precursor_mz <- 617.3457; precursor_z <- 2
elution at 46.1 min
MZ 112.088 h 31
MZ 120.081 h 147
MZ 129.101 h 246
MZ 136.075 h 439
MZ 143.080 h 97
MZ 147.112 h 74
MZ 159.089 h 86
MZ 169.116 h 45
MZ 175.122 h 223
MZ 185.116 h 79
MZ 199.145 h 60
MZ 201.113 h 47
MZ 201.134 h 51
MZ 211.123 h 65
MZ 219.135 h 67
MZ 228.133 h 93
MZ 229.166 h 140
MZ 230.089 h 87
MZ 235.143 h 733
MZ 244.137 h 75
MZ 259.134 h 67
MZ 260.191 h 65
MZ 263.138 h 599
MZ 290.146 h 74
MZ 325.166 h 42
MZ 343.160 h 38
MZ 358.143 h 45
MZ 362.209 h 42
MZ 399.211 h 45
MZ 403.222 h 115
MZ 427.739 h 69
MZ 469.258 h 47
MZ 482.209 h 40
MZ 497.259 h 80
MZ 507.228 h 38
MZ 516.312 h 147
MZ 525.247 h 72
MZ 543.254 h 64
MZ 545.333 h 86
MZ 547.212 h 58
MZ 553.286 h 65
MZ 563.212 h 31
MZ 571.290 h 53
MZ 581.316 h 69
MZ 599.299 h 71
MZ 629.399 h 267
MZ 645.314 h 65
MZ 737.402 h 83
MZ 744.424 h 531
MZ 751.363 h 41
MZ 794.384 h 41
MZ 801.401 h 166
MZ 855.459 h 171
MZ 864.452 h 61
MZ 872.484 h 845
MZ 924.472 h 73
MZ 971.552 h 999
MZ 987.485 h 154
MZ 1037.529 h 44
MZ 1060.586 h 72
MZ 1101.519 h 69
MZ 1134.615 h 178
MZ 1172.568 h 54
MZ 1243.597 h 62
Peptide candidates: {"VYVQDLLIDR": "very strong"}
Mods: none; Monoisotopic mass: 1232.6765 Da; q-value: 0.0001
Peak annotations: 971.552 (y8); 872.484 (y7); 235.143 (a2); 263.138 (b2); 744.424 (y6); 136.075 (Y immonium); 629.399 (y5); 175.122 (y1); 1134.615 (y9); 855.459 (y7-NH3); 516.312 (y4); 228.133 (internal VQ); 290.146 (y2); 427.739 (y7-H2O++); 362.209 (b3); 343.160 (internal VQD); 112.088 (R-NH3 immonium)

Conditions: The protease here was trypsin.